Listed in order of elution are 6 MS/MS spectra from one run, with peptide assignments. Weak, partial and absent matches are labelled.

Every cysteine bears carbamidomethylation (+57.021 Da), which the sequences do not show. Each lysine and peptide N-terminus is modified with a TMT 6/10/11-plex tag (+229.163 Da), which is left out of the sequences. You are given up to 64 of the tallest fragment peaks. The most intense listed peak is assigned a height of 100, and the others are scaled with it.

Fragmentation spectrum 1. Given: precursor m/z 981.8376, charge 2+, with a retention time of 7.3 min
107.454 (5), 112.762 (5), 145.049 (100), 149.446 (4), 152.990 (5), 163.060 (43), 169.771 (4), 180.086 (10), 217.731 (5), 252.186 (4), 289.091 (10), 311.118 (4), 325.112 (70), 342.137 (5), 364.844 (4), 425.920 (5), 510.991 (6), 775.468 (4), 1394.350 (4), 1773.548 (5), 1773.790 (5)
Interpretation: no confident match

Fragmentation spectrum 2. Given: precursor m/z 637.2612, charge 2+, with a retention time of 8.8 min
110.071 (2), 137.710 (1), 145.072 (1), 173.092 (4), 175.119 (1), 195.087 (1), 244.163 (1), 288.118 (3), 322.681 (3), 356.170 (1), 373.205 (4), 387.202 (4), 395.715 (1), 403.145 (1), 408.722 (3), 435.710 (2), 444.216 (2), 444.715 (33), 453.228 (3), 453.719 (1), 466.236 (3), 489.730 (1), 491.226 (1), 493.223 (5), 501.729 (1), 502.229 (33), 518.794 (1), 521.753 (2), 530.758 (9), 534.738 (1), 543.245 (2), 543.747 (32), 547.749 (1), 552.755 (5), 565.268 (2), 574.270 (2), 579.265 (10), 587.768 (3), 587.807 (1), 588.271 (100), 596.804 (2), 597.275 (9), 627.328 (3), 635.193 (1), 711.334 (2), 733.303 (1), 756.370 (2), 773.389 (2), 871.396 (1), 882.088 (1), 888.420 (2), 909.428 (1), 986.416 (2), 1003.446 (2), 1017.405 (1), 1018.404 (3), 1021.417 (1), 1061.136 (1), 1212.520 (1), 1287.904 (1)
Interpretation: REEEDDT(+79.97)A
P(correct): 45%
Alternative assignments: none
Fragment annotation: 588.271: prec-H3PO4++; 502.229: b6++; 444.715: b5++; 543.747: b7-H3PO4++; 493.223: b6-H2O++; 173.092: y2-H3PO4; 387.202: b4++; 288.118: y3-H3PO4; 627.328: b3-NH3; 756.370: b4-NH3; 1003.446: b6; 888.420: b5; 986.416: b6-NH3; 773.389: b4; 435.710: b5-H2O++; 871.396: b5-NH3; 403.145: y4-H3PO4

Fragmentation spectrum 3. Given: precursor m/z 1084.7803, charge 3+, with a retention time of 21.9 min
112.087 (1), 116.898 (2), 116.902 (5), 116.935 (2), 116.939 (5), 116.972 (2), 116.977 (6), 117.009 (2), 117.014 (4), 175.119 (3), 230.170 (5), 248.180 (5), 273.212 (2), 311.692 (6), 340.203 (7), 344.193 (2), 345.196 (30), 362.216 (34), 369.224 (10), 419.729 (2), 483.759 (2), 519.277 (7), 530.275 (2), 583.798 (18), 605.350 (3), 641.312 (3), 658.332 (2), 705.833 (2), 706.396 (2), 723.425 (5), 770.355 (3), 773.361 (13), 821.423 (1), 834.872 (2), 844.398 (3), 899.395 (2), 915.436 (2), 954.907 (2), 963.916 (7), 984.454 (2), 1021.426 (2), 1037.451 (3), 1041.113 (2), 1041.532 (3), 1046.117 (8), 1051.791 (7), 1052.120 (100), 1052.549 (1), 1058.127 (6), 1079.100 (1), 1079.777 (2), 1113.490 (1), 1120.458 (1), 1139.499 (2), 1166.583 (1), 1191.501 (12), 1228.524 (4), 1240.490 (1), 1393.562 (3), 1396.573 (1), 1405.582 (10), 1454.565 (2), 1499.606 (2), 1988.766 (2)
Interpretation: none found

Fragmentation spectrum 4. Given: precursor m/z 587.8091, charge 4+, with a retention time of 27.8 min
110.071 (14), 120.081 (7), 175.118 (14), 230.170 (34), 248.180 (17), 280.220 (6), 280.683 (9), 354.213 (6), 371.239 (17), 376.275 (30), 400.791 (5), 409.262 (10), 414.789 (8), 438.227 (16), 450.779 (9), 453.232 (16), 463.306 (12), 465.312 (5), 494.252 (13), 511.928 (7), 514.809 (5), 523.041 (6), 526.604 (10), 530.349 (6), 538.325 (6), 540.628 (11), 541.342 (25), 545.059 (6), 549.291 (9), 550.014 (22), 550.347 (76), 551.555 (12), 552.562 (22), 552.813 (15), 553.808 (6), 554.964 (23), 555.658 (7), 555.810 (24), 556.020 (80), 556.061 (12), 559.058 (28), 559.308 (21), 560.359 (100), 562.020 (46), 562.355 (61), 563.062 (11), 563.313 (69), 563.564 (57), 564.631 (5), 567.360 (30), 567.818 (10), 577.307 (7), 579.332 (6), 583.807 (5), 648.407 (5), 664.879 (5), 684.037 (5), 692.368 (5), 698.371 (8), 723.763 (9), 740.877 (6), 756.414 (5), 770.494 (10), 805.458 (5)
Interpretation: unassigned

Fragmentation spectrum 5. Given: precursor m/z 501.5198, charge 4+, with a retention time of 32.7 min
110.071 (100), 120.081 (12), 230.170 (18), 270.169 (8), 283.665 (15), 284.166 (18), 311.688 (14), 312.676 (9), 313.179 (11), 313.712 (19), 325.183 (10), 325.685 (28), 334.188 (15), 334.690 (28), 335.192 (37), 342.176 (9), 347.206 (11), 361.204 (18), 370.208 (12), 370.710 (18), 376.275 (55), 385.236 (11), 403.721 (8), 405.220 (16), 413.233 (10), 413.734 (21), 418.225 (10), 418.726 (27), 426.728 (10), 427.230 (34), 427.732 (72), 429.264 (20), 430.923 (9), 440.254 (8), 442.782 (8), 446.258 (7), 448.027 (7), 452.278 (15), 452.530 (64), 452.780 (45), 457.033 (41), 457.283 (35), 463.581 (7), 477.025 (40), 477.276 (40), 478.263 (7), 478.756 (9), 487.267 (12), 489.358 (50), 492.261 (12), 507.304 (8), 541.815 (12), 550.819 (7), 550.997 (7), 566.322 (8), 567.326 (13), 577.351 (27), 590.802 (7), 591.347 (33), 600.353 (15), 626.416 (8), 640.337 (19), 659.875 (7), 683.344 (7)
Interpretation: DKS(+79.97)LES(+79.97)VHIK
P(correct): 75%
Alternative assignments: none
Fragment annotation: 110.071: imm H; 376.275: y1; 489.358: y2; 477.276: prec-H3PO4++++ 13C; 477.025: prec-H3PO4++++; 313.712: y3++; 640.337: b7-H3PO4++; 230.170: tag ion; 507.304: b5-H3PO4++; 442.782: b4-H3PO4++; 626.416: y3; 590.802: b6-H3PO4++

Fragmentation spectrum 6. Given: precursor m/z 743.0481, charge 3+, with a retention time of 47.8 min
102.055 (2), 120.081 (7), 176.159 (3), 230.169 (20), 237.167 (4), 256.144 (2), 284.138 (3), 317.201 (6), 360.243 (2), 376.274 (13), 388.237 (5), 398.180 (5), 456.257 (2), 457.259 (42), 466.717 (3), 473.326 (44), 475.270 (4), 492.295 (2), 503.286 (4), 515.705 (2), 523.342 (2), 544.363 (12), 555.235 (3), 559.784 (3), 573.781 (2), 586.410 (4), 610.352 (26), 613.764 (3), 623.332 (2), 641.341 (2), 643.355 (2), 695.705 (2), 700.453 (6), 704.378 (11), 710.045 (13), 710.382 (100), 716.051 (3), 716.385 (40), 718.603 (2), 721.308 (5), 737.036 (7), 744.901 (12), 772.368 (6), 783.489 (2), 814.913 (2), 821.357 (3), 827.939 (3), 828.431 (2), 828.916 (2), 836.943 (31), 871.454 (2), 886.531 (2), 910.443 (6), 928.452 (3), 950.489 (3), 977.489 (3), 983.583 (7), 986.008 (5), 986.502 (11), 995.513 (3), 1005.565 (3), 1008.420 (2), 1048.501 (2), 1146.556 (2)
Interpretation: SWVNDHIEYMSYPK
P(correct): 30%
Alternative assignments: none
Fragment annotation: 473.326: y2; 716.385: b4; 230.169: tag ion; 376.274: y1; 737.036: prec-H2O+++; 317.201: b1; 503.286: b2; 237.167: y2++; 573.781: y7++; 1146.556: y7; 102.055: imm E

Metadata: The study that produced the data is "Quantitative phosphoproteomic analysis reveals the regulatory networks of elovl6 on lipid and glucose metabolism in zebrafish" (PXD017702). organism=Danio rerio. Liver lysis in 8 M urea, trypsin digestion, TMT labelling and pooling, high-pH reverse-phase fractionation into 6 fractions, IMAC phosphopeptide enrichment; nanoLC (EASY-nLC 1000) Q Exactive Plus DDA, HCD. For digestion, trypsin was used. Mass spectrometer: Q Exactive Plus. Fragmentation method: HCD.